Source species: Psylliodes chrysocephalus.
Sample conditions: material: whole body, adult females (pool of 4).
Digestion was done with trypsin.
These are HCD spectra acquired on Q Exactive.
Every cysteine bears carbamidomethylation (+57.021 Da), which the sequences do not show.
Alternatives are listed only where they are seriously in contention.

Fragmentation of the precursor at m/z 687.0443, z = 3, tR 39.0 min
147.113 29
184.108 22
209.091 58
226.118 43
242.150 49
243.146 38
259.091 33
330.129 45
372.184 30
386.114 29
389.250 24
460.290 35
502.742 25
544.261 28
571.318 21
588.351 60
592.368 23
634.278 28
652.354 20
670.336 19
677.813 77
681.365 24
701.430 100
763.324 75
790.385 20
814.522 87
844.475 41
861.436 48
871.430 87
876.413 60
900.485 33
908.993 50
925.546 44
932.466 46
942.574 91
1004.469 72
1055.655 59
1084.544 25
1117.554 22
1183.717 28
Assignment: NKEFDEIQIQLIQANKK - near certain
Modified residues: none | Explained intensity: 68% | Bonds covered: 13 of 16 | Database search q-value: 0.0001 | From protein: Uncharacterized protein (PSYICH_LOCUS9793, A0A9P0GDV8) | Taxon: Psylliodes chrysocephalus | Order taken from the database: N1-K2, F4-D5, N15-K16
Peak identities: 147.113 y1, 226.118 b2-17, 242.150 int. IQ, 243.146 b2, 372.184 b3, 389.250 y3, 460.290 y4, 502.742 b8^2, 571.318 y5-17, 588.351 y5, 592.368 y10^2, 634.278 b5, 681.365 p-17^3, 701.430 y6, 763.324 b6, 814.522 y7, 844.475 y14^2, 876.413 b7, 900.485 y15-17^2, 908.993 y15^2, 925.546 y8-17, 942.574 y8, 1004.469 b8, 1055.655 y9, 1117.554 b9, 1183.717 y10